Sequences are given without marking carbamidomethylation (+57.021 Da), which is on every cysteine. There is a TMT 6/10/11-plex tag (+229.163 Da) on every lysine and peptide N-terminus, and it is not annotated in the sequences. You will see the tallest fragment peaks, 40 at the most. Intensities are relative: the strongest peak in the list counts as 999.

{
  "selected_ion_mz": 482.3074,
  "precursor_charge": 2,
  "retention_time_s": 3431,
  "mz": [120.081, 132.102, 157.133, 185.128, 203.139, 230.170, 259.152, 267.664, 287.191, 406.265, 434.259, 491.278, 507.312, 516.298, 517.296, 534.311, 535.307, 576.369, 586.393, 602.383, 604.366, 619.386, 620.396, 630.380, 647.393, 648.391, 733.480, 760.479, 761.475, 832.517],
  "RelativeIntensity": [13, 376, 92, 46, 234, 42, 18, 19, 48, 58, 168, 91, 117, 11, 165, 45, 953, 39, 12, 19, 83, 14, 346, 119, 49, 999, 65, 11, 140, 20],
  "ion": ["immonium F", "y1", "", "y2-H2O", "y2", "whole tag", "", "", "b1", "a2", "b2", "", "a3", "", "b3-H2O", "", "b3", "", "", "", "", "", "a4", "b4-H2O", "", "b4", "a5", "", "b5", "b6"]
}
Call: GFTLIAL
Posterior probability: 0.99
Monoisotopic mass: 962.6004 Da | Mass error: -0.1 ppm | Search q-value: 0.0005 | Measured neutral mass: 962.600 Da | Peptide ends: one end was not made by the enzyme | Stretches of unproven order: none

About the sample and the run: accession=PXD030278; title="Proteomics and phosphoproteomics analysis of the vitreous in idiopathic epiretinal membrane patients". This one is from Homo sapiens. Recorded for this sample: material: vitreous humor. Proteins were digested with trypsin. The fragmentation method was HCD, and the measurements were made on Orbitrap Exploris 480.